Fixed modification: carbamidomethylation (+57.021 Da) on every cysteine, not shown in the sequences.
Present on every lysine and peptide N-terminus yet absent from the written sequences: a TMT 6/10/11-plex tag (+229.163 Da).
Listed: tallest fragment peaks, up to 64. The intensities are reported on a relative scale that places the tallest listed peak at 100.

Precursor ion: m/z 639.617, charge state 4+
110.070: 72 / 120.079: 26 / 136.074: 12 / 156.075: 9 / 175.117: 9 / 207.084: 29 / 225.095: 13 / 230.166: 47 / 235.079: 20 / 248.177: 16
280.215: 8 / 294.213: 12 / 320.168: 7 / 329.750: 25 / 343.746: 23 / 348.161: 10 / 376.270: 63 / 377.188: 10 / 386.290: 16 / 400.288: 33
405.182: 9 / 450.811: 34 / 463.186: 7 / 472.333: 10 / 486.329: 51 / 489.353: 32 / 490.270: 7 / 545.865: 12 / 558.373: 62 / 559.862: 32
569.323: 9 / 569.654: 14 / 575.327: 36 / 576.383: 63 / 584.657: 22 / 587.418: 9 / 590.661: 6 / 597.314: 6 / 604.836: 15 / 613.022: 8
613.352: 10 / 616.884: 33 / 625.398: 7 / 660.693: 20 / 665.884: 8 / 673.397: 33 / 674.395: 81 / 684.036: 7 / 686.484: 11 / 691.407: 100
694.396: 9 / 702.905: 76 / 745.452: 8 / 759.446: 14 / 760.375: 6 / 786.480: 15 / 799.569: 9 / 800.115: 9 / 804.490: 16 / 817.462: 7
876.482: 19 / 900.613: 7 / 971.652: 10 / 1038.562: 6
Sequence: KVITAFNDGLN[Ammonia-loss]HLDSLK [favoured, 75%]
Assigned peaks:
376.270 → y1
489.353 → y2
576.383 → y3
691.407 → y4
804.490 → y5
1038.562 → y7
604.836 → y9²⁺
587.418 → b1
294.213 → b1²⁺
686.484 → b2
343.746 → b2²⁺
799.569 → b3
400.288 → b3²⁺
900.613 → b4
450.811 → b4²⁺
971.652 → b5
486.329 → b5²⁺
559.862 → b6²⁺
616.884 → b7²⁺
674.395 → b8²⁺
702.905 → b9²⁺
759.446 → b10²⁺
876.482 → b12²⁺
584.657 → b12³⁺
660.693 → b14³⁺
558.373 → y3-H2O
673.397 → y4-H2O
786.480 → y5-H2O
665.884 → b8-NH3²⁺
694.396 → b9-NH3²⁺
207.084 → internal N[Ammonia-loss]H-CO
235.079 → internal N[Ammonia-loss]H
348.161 → internal LN[Ammonia-loss]H
405.182 → internal GLN[Ammonia-loss]H
463.186 → internal N[Ammonia-loss]HLD
110.070 → imm(H)
120.079 → imm(F)
230.166 → intact tag

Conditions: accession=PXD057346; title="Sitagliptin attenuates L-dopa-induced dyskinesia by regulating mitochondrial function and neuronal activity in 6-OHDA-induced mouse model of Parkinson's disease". Sample from Mus musculus. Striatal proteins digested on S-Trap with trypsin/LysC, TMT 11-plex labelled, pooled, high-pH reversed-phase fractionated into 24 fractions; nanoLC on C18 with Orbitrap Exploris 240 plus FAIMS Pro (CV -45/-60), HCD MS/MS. The protease here was trypsin. For these measurements the instrument was Orbitrap Exploris 240 and fragmentation was done by HCD.